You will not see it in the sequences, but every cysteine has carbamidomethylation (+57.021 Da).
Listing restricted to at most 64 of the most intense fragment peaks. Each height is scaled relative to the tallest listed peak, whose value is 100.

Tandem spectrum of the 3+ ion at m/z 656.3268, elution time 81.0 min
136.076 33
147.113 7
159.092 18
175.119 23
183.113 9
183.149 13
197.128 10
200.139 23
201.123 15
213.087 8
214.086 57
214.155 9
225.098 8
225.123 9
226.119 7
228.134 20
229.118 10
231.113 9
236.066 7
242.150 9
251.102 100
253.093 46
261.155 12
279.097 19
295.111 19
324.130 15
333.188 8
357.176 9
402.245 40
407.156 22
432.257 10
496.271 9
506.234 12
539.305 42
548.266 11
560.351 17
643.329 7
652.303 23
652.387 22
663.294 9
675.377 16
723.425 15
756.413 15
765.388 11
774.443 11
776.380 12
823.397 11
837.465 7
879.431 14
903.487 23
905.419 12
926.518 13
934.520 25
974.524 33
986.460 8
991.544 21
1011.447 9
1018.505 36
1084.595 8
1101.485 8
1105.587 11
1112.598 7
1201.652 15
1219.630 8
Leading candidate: DYQLDINNGPNALHGGLR
Confidence in the match: very high
Competing matches: none
PTMs: none
Chemical formula: C84H131N27O28
Theoretical neutral mass: 1965.9657 Da
Bond coverage: 12 of 17
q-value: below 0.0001
Protein match: Aldose 1-epimerase (galm, A0A8P4G2Z2)
Protein's organism: Dicentrarchus labrax
Measured neutral mass: 1965.959 Da
Order taken from the database: D1-Y2, L4-I6, G15-L17
Assigned peaks:
y1 +R 175.119
y4 +GGL 402.245
y5 +H 539.305
y6 +L 652.387
y7 +A 723.425
y8 +N 837.465
y9 +P 934.520
y10 +G 991.544
y10(2+) 496.271
y11 +N 1105.587
y12 +N 1219.630
b2 +DY 279.097
b3 +Q 407.156
y10-17 974.524
a2 251.102
internal GGL 228.134
internal QLD 357.176
Imm-Y 136.076
Likely also present: DHASIQINIAEVDKVTGR (3+), giving b2 253.093, b3 324.130, y3 333.188, y4 432.257, y5 560.351, b6 652.303, y6 675.377, b7 765.388, y7 774.443, b8 879.431, y8 903.487, y11 1201.652

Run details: Sample organism: Dicentrarchus labrax. Sample conditions: material: liver; time: 85 days of feeding. The protein sample was treated with trypsin for digestion. These spectra were measured on Q Exactive.